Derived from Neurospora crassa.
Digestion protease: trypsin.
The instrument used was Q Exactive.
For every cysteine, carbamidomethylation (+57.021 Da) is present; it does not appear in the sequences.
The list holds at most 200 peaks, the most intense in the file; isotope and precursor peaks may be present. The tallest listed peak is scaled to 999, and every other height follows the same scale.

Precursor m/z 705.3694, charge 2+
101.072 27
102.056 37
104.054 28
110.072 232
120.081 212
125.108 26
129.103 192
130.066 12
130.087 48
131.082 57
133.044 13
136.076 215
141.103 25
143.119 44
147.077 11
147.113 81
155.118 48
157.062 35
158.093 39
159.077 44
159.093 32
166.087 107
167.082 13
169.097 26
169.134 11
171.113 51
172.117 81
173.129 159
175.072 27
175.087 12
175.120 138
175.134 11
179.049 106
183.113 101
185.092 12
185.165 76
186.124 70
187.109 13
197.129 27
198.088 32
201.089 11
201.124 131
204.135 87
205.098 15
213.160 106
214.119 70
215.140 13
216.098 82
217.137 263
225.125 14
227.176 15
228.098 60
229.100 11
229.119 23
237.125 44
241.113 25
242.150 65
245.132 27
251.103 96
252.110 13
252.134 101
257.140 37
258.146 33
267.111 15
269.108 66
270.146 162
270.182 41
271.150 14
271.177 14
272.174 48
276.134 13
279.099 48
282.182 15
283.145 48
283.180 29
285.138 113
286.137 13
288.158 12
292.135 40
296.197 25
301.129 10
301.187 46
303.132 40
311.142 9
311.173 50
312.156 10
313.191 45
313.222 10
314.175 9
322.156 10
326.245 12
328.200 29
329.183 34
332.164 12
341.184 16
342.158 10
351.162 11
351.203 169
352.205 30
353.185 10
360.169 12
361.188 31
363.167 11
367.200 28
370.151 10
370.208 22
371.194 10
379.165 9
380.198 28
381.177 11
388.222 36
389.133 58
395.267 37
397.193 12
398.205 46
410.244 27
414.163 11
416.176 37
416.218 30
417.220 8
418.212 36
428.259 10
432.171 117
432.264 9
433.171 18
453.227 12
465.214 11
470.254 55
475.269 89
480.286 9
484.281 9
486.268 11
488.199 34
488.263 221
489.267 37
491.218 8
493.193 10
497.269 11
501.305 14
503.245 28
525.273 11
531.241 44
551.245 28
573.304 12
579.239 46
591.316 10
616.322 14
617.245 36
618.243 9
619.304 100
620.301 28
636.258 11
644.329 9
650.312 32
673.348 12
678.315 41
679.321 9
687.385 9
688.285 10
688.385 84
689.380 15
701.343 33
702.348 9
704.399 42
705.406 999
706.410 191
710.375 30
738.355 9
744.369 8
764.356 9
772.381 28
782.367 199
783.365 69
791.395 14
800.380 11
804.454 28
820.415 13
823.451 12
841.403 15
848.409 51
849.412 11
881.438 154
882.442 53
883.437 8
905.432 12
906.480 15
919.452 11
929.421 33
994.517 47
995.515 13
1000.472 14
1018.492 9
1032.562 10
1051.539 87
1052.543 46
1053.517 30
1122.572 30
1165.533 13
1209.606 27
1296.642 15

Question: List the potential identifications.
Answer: LSSAGLVYMHFGK (99%)

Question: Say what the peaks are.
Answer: imm M at 104.054; imm H at 110.072; imm F at 120.081; y1-H2O+ at 129.103; y1-NH3+ at 130.087; imm Y at 136.076; y1+ at 147.113; a2+ at 173.129; b2-H2O+ at 183.113; y2-H2O+ at 186.124; y2-NH3+ at 187.109; internal SAG-H2O at 198.088; b2+ at 201.124; y2+ at 204.135; internal SAG at 216.098; internal AGL at 242.150; b3-H2O+ at 270.146; internal GLV at 270.182; b3-H2O+ isotope at 271.150; b3+ at 288.158; internal SSAG at 303.132; internal SAGL at 329.183; b4-H2O+ at 341.184; internal HFG at 342.158; y3+ at 351.203; y3+ isotope at 352.205; a5+ at 388.222; b5-H2O+ at 398.205; internal MHF at 416.176; b5+ at 416.218; b5+ isotope at 417.220; internal YMH at 432.171; internal YMH isotope at 433.171; y4-H2O+ at 470.254; y4+ at 488.263; y4+ isotope at 489.267; internal VYMH at 531.241; internal YMHF at 579.239; y5+ at 619.304; y6+ at 782.367; y6+ isotope at 783.365; y7+ at 881.438; y7+ isotope at 882.442; y8+ at 994.517; y8+ isotope at 995.515; y9+ at 1051.539; y9+ isotope at 1052.543; y10+ at 1122.572; y11+ at 1209.606; y12+ at 1296.642

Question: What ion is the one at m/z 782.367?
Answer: For m/z 782.367, the assignment is y6+: the last 6 residues (YMHFGK), charge 1+.